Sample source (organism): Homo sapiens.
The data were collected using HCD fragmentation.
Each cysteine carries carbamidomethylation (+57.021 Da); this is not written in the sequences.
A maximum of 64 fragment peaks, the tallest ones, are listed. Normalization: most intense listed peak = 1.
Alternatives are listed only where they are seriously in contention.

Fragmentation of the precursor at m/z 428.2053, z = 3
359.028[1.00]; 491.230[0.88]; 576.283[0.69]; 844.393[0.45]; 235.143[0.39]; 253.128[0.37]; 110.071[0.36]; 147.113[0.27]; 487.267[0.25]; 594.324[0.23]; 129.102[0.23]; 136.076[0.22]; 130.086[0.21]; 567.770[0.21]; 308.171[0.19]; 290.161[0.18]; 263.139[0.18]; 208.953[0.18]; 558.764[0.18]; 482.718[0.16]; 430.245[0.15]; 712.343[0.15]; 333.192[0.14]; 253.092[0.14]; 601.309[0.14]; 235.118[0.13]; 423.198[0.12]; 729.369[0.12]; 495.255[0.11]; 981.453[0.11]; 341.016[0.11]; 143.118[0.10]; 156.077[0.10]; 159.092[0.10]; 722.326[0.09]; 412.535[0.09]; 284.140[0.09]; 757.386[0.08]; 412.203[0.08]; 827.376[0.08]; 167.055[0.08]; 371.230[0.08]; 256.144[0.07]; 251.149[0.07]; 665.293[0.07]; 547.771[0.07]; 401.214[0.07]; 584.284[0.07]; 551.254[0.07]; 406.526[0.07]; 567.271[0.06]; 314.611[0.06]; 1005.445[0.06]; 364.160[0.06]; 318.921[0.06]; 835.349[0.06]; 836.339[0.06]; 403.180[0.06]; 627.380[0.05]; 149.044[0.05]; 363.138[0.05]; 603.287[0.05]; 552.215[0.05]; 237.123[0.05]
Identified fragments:
y8(2+): 491.230
y10(2+): 576.283
y7: 844.393
immonium H: 110.071
y1: 147.113
y4: 487.267
y1-H2O: 129.102
y1-NH3: 130.086
y10-NH3(2+): 567.770
int(GLH): 308.171
y8-NH3(2+): 482.718
y3: 430.245
y6-NH3: 712.343
y2: 333.192
int(HD): 253.092
y5: 601.309
int(GLHD): 423.198
y6: 729.369
y8: 981.453
immonium W: 159.092
b3-H2O: 284.140
y7-NH3: 827.376
int(LH): 251.149
y9(2+): 547.771
y5-NH3: 584.284
b8-H2O: 835.349
b8-NH3: 836.339
ID: MGLHDQNGPWK (prob. 99%)
Modified residues: none
Monoisotopic mass: 1281.5924 Da
Error: +1.3 ppm
Matched intensity: 53%
Species: Homo sapiens
Observed mass: 1281.594 Da
Stretches of unproven order: none